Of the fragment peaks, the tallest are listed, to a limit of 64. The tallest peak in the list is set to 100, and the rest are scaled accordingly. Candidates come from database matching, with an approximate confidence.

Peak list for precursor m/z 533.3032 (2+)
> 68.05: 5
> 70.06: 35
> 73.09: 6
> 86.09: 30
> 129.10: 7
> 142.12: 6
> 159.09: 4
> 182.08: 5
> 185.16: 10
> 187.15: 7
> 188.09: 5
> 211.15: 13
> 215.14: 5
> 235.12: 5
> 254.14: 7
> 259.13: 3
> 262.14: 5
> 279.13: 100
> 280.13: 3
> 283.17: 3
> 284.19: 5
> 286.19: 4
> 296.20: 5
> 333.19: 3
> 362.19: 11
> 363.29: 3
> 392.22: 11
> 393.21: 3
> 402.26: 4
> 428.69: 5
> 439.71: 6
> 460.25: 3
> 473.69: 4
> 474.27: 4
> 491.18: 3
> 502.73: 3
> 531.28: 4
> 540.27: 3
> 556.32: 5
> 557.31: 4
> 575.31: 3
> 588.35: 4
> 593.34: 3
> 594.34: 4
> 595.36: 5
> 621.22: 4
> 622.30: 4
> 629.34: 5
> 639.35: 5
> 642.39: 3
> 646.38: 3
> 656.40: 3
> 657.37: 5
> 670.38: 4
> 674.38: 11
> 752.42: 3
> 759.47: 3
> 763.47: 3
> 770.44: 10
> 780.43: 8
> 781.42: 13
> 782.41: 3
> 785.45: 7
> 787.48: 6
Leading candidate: LTVNFVLPY
Chance of being right: 95%
PTMs: none
Elemental formula: C53H80N10O13
Calculated monoisotopic mass: 1064.5906 Da
Mass error: +1.1 ppm
Matched intensity: 51%
From protein: ATP synthase subunit delta', mitochondrial (L484_008025, W9QU14)
Residues: 72-80
Ion assignments: 70.06 (immonium P), 86.09 (immonium L/I), 182.08 (y1), 187.15 (a2), 215.14 (b2), 279.13 (y2), 296.20 (b3-18), 392.22 (y3), 460.25 (int VNFV), 474.27 (int NFVL), 557.31 (b5-18), 575.31 (b5), 657.37 (b6-17), 674.38 (b6), 759.47 (a7), 770.44 (b7-17), 787.48 (b7)

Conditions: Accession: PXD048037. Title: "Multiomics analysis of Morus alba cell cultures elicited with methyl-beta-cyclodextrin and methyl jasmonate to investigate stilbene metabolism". Sample source (organism): Morus alba. Protease for the digest: trypsin. Tandem mass spectra were obtained on 6550 iFunnel Q-TOF LC/MS by means of CID fragmentation.